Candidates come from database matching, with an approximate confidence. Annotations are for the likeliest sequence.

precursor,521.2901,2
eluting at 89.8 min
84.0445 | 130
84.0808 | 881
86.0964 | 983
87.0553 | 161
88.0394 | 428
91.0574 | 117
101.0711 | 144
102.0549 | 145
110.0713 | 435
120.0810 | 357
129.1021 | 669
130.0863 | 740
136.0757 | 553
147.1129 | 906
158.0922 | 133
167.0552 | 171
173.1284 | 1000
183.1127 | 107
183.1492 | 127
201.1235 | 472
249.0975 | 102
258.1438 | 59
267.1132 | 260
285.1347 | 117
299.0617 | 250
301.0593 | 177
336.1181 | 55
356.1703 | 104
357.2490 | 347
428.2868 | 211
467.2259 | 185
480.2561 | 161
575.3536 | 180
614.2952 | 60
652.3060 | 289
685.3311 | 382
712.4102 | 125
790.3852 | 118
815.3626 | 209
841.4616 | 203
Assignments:
147.11,y1
357.25,y3
428.29,y4
575.35,y5
712.41,y6
841.46,y7
201.12,b2
467.23,b4
614.30,b5
685.33,b6
129.10,y1-H2O
130.09,y1-NH3
183.11,b2-H2O
173.13,a2
285.13,internal HF
356.17,internal HFA
84.04,immonium E-H2O
84.08,immonium K-NH3
86.10,immonium L/I
102.05,immonium E
110.07,immonium H
120.08,immonium F
Top hit: SLEHFAPIK [0.99]
Theoretical neutral mass: 1040.5655 Da
Precursor mass error: +0.2 ppm
Explained intensity: 71%
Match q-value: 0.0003

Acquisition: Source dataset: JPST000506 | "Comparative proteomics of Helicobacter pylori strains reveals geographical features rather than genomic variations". Experimental condition: organism: Helicobacter pylori. Digestion of the proteins employed trypsin.